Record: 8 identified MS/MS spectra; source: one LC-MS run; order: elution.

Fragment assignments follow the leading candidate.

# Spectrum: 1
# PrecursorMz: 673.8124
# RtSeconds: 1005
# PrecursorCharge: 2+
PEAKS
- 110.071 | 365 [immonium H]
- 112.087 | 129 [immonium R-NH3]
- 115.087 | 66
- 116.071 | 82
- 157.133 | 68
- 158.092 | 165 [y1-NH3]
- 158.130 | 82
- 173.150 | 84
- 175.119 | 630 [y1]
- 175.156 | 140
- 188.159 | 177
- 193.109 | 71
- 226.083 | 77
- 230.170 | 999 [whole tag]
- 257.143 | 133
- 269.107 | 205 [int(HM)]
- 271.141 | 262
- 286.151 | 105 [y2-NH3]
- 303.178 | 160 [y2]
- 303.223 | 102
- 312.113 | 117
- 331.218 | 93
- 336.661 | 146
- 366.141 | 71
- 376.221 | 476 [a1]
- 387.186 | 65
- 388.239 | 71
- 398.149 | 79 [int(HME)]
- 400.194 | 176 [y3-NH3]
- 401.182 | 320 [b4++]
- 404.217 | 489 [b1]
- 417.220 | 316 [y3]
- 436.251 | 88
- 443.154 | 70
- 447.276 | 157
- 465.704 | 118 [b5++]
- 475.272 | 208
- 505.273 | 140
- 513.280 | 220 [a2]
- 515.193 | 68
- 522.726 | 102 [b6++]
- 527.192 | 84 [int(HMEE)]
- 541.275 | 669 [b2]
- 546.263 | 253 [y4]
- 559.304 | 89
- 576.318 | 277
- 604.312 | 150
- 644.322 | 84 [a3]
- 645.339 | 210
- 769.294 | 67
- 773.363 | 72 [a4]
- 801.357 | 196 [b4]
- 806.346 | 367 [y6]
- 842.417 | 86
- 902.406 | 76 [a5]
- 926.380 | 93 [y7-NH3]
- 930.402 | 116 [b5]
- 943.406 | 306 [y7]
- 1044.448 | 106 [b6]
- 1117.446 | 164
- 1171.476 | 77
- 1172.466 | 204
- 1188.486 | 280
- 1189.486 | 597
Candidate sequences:
1. [+229.1629]-C[+71.0371]HMEENQR | 0.90
Taxon: Homo sapiens
Precursor neutral mass: 1345.610 Da

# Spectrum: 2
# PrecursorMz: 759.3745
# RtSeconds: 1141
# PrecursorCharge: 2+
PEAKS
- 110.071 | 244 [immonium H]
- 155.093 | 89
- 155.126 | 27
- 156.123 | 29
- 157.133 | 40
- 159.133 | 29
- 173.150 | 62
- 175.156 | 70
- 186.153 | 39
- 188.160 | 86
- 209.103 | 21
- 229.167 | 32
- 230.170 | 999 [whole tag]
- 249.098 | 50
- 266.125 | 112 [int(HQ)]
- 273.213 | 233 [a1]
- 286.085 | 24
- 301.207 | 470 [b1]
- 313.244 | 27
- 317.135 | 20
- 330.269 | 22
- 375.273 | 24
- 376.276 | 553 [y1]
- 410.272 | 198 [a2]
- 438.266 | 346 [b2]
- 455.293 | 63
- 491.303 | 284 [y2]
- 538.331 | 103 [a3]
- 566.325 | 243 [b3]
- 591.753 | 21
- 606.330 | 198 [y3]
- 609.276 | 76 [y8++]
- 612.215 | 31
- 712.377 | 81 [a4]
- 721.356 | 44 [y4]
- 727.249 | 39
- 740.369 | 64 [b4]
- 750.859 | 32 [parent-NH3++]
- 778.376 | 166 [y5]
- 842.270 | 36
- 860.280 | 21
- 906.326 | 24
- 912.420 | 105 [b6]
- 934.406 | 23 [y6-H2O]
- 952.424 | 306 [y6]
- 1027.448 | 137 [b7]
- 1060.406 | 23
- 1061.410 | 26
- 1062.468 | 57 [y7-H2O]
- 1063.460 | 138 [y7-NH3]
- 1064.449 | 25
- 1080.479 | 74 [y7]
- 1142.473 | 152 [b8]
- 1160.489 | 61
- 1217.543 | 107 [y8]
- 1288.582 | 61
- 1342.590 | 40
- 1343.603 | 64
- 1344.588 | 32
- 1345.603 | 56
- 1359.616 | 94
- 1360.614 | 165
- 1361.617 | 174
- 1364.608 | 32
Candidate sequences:
1. [+229.1629]-AHQC[+71.0371]GDDDK[+229.1629] | 0.90
Taxon: Homo sapiens
Precursor neutral mass: 1516.734 Da

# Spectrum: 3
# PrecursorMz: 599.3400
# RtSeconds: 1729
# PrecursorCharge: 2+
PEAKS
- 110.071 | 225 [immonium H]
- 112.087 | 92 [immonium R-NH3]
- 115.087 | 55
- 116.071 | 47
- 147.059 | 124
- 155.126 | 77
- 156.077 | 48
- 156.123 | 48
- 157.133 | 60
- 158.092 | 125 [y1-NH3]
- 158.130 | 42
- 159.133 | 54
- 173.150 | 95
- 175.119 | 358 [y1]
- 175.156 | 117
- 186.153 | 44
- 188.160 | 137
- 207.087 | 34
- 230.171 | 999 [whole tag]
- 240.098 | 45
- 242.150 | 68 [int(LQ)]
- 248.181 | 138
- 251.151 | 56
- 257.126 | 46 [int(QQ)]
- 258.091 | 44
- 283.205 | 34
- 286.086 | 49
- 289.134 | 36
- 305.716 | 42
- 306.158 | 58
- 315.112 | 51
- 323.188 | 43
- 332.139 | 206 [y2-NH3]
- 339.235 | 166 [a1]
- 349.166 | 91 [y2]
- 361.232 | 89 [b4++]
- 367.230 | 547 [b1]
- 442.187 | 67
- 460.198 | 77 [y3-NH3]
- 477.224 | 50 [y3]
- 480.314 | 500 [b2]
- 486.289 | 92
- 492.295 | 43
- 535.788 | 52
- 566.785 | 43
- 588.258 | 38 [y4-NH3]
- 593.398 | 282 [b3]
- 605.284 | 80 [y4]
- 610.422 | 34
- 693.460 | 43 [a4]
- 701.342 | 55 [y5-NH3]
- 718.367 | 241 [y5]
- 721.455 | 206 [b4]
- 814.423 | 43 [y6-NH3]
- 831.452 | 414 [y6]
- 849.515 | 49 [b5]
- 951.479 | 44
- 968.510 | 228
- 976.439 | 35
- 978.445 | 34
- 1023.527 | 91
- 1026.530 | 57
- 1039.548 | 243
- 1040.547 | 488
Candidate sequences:
1. [+229.1629]-HLLQQC[+71.0371]R | 0.90
Taxon: Homo sapiens
Precursor neutral mass: 1196.665 Da

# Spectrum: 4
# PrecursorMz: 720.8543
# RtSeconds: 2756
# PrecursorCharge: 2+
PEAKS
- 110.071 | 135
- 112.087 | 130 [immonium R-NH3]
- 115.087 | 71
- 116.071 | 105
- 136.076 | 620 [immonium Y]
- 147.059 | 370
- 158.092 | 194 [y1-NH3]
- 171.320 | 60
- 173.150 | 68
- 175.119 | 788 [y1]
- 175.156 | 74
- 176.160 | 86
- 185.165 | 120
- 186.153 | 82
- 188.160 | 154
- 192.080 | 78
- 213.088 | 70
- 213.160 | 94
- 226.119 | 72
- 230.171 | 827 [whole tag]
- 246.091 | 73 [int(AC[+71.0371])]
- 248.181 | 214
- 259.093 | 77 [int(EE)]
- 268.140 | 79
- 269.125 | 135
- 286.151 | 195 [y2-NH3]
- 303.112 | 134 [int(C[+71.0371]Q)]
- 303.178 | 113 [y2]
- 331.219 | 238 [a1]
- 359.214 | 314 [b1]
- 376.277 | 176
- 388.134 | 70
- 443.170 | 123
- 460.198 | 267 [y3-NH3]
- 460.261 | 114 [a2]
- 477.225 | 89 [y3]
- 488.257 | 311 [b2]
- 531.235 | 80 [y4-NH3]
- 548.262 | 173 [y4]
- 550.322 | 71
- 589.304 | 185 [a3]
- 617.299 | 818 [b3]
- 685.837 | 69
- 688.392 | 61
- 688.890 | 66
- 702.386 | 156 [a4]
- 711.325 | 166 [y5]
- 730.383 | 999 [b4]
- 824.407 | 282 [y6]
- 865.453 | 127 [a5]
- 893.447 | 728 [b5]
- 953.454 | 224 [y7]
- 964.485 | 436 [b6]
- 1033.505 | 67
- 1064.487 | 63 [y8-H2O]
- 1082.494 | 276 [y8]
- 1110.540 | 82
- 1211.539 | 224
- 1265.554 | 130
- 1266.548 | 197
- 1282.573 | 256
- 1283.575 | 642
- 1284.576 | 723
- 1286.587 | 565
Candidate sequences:
1. [+229.1629]-EEELYAC[+71.0371]QR | 0.90
Taxon: Homo sapiens
Precursor neutral mass: 1439.694 Da

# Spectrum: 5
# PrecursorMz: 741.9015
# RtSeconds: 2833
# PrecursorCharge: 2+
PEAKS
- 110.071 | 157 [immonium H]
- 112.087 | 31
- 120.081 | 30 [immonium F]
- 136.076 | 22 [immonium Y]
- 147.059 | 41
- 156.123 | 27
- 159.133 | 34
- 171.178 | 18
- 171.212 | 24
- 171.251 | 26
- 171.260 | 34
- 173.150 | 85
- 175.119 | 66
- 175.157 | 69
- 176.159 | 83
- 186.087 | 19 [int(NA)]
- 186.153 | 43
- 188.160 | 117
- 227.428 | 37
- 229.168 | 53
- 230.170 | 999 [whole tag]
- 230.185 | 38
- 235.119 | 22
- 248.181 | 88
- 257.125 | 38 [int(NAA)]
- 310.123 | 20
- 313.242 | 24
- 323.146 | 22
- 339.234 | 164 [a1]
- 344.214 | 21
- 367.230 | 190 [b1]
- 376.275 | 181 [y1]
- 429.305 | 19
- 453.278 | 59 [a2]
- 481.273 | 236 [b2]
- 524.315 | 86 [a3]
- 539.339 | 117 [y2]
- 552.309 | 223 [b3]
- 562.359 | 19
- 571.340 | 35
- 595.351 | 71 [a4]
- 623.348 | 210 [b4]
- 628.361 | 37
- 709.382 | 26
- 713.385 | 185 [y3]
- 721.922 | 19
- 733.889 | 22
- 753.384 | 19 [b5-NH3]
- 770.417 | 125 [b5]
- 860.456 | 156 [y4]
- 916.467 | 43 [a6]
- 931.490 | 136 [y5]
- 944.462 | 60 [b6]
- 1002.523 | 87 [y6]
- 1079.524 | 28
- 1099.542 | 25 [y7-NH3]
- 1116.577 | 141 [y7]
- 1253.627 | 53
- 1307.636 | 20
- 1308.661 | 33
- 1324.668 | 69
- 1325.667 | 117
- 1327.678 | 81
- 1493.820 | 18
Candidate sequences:
1. [+229.1629]-HNAAFC[+71.0371]YK[+229.1629] | 0.90
Taxon: Homo sapiens
Precursor neutral mass: 1481.788 Da

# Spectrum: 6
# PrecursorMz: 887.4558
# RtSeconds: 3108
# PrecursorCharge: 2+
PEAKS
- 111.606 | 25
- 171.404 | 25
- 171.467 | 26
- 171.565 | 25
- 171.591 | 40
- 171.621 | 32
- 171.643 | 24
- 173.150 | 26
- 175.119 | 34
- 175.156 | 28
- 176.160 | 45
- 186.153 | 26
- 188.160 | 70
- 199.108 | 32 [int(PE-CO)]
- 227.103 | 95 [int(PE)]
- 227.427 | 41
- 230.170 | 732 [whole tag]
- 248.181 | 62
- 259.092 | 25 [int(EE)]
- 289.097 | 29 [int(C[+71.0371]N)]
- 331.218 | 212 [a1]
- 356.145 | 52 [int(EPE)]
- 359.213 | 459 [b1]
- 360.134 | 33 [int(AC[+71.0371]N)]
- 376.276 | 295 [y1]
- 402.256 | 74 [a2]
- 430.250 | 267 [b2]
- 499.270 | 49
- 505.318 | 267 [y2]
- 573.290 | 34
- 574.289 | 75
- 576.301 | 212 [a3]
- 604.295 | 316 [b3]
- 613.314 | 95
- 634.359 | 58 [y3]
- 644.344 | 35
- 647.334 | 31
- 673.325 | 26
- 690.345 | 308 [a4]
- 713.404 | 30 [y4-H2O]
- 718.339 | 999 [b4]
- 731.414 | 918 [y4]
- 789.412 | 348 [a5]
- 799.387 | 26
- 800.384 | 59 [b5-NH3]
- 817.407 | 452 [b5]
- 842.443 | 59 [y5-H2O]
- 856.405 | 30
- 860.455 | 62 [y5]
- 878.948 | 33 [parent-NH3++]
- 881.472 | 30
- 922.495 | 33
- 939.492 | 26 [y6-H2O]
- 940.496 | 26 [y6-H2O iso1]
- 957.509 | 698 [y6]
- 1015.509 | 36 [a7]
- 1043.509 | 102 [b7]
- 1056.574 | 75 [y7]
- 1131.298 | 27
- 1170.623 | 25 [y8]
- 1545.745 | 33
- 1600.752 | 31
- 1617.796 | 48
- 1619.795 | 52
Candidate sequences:
1. [+229.1629]-EAC[+71.0371]NVPEPEEK[+229.1629] | 0.90
Taxon: Homo sapiens
Precursor neutral mass: 1772.897 Da

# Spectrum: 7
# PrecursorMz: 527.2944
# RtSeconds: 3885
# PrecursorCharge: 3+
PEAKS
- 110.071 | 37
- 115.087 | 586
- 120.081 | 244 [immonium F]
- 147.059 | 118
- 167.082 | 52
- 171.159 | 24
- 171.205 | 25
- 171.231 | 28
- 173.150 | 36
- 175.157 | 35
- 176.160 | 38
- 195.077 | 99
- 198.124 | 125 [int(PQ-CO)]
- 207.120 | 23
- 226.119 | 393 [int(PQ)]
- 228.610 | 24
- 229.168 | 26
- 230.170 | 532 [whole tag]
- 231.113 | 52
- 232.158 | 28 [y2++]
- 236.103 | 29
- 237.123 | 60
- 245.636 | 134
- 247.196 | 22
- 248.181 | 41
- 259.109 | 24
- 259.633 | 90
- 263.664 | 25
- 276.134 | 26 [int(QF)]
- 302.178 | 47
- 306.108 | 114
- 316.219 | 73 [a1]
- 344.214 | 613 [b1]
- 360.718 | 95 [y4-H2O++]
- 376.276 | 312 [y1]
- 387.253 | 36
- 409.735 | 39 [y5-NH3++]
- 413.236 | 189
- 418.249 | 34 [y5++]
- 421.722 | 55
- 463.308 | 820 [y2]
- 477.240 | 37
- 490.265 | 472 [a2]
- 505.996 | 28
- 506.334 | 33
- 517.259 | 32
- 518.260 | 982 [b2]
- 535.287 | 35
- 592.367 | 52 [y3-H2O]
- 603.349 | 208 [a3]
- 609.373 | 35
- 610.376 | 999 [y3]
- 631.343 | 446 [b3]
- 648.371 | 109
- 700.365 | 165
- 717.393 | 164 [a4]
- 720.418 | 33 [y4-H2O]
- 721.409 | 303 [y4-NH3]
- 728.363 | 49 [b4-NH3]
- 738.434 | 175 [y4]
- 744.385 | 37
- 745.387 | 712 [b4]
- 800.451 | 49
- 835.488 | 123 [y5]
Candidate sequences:
1. [+229.1629]-NC[+71.0371]LNPQFSK[+229.1629] | 0.90
Taxon: Homo sapiens
Precursor neutral mass: 1578.861 Da

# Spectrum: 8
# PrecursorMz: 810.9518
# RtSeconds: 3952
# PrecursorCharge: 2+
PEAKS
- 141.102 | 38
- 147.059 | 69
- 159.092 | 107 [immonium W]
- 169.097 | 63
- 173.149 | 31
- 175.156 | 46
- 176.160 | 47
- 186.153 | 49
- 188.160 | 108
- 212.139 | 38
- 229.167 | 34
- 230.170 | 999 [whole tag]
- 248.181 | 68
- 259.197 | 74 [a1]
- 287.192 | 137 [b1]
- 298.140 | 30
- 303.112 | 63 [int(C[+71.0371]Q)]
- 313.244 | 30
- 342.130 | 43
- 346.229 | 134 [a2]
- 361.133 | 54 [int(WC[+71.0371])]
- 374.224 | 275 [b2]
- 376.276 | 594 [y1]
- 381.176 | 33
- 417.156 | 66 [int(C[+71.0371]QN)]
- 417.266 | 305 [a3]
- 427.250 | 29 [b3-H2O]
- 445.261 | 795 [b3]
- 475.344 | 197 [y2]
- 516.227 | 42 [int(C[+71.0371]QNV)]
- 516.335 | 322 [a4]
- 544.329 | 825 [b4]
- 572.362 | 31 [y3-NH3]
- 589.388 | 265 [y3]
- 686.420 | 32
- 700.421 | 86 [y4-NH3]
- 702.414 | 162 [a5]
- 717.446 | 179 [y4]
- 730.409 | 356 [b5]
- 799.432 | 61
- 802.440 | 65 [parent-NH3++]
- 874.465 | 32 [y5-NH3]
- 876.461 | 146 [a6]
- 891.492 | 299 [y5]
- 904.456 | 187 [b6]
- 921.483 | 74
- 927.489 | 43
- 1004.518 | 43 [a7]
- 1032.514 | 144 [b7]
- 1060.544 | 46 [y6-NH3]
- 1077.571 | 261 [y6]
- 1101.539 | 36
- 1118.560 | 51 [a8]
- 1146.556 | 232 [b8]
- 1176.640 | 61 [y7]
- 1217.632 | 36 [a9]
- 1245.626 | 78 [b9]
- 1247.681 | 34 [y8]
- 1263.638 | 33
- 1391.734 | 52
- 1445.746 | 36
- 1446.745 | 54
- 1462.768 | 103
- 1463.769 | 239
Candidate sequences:
1. [+229.1629]-GSAVWC[+71.0371]QNVK[+229.1629] | 0.90
Taxon: Homo sapiens
Precursor neutral mass: 1619.889 Da

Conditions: This one is from Homo sapiens. Recorded for this sample: strain: HUDEP2; material: cells; mixed conditions: wild type and HBB knockout. Digestion was done with trypsin. Spectra were recorded on LTQ Orbitrap using HCD fragmentation.